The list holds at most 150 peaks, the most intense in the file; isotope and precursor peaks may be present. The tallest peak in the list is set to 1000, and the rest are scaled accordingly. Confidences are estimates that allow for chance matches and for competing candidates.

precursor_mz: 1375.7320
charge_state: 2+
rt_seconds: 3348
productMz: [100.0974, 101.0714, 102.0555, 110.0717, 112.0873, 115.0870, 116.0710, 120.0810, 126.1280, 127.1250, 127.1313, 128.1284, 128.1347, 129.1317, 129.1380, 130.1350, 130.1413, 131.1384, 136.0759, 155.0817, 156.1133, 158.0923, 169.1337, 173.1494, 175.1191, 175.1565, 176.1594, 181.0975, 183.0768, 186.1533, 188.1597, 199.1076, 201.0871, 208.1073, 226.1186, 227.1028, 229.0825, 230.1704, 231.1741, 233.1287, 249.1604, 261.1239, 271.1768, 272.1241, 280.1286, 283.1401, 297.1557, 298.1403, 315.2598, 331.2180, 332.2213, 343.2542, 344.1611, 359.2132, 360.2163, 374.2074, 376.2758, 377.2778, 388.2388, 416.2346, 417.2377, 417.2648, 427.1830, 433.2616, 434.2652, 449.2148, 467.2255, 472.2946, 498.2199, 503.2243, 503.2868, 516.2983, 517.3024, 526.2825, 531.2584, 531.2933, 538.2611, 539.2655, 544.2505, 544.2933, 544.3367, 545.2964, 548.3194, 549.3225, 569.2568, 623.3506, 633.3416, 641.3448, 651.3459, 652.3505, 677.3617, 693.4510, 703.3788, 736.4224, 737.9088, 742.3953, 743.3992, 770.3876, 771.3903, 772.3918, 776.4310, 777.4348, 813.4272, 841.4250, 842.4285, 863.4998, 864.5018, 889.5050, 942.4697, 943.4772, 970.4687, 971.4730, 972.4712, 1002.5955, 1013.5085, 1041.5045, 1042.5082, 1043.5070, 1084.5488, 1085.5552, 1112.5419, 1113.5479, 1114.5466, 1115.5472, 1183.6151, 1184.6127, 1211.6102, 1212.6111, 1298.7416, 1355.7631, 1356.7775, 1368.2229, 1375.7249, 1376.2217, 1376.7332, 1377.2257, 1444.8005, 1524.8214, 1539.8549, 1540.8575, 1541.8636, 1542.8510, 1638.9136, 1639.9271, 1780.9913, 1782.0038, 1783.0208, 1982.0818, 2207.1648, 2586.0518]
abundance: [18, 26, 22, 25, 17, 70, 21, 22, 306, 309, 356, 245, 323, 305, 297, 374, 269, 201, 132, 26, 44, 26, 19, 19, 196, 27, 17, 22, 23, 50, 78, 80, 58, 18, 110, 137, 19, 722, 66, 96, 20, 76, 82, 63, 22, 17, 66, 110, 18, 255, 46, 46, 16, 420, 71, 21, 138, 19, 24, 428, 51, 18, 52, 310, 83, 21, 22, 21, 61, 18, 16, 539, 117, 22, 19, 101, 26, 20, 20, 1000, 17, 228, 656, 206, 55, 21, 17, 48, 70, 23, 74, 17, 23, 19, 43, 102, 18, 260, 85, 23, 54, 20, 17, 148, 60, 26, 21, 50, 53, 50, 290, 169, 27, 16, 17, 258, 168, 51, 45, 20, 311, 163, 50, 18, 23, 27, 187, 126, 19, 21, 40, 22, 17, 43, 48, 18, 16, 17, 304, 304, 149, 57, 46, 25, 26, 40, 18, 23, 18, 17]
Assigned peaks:
* 175.1191 = y1 +R
* 548.3194 = y4 +PYL
* 677.3617 = y5 +E
* 776.4310 = y6 +V
* 1002.5955 = y8 +LL
* 1298.7416 = y11 +PQA
* 1355.7631 = y12 +G
* 1539.8549 = y14 +PS
* 1638.9136 = y15 +V
* 1780.9913 = y17 +AA
* 2207.1648 = y21
* 359.2132 = b1 +[TMT6plex]-E
* 416.2346 = b2 +G
* 544.2933 = b3 +Q
* 641.3448 = b4 +P
* 770.3876 = b5 +E
* 841.4250 = b6 +A
* 970.4687 = b7 +E
* 1041.5045 = b8 +A
* 1112.5419 = b9 +A
* 1211.6102 = b10 +V
* 158.0923 = y1-NH3
* 271.1768 = y2-NH3
* 531.2933 = y4-NH3
* 526.2825 = b3-H2O
* 331.2180 = a1
* 388.2388 = a2
* 516.2983 = a3
* 742.3953 = a5
* 813.4272 = a6
* 942.4697 = a7
* 1013.5085 = a8
* 1084.5488 = a9
* 1183.6151 = a10
* 1375.7249 = p++
* 155.0817 = int(GP)
* 183.0768 = int(EA-H2O)
* 199.1076 = int(PE-CO)
* 201.0871 = int(EA)
* 226.1186 = int(QP)
* 227.1028 = int(PE)
* 233.1287 = int(PY-CO)
* 261.1239 = int(PY)
* 272.1241 = int(AEA)
* 280.1286 = int(PEA-H2O)
* 283.1401 = int(GQP)
* 297.1557 = int(PQA)
* 298.1403 = int(PEA)
* 374.2074 = int(PYL)
* 427.1830 = int(PEAE)
* 467.2255 = int(PSGPQ)
* 498.2199 = int(PEAEA)
* 538.2611 = int(PSGPQA)
* 569.2568 = int(PEAEAA)
* 101.0714 = immonium Q
* 102.0555 = immonium E
* 112.0873 = immonium R-NH3
* 136.0759 = immonium Y
* 230.1704 = whole tag
* 126.1280 = reporter ion
* 127.1250 = reporter ion
* 127.1313 = reporter ion
* 128.1284 = reporter ion
* 128.1347 = reporter ion
* 129.1317 = reporter ion
* 129.1380 = reporter ion
* 130.1350 = reporter ion
* 130.1413 = reporter ion
* 131.1384 = reporter ion
* 231.1741 = whole tag 13C
* 332.2213 = a1 13C
* 360.2163 = b1 13C
* 417.2377 = b2 13C
* 517.3024 = a3 13C
* 545.2964 = b3 13C
* 549.3225 = y4 13C
* 743.3992 = a5 13C
* 771.3903 = b5 13C
* 772.3918 = b5 13C2
* 777.4348 = y6 13C
* 842.4285 = b6 13C
* 943.4772 = a7 13C
* 971.4730 = b7 13C
* 972.4712 = b7 13C2
* 1042.5082 = b8 13C
* 1043.5070 = b8 13C2
* 1085.5552 = a9 13C
* 1113.5479 = b9 13C
* 1114.5466 = b9 13C2
* 1115.5472 = b9 13C3
* 1184.6127 = a10 13C
* 1212.6111 = b10 13C
* 1376.2217 = p++ 13C
* 1376.7332 = p++ 13C2
* 1377.2257 = p++ 13C3
* 1540.8575 = y14 13C
* 1541.8636 = y14 13C2
* 1639.9271 = y15 13C
* 1782.0038 = y17 13C
* 1783.0208 = y17 13C2
Match: [TMT6plex]-EGQPEAEAAVPSGPQALLVEPYLR
Confidence: 99%
Formula: C120[13C]4H197N30[15N]O39; Theoretical neutral mass: 2749.4489 Da; Precursor error: +0.2 ppm; Bond coverage: 17 of 23; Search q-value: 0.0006; Organism: Mus musculus

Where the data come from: organism=Mus musculus. The sample: strain: C57BL/6 background; material: tibialis anterior muscle; health: mixed: healthy and Duchenne muscular dystrophy models; time: 80 weeks of age; multiplexed genotypes: wild type, mdx, mdx52 (3 mice each); fraction: IEF fraction 23. Proteolysis was carried out with trypsin. Peptides were fragmented with HCD and the spectra were recorded on Q Exactive.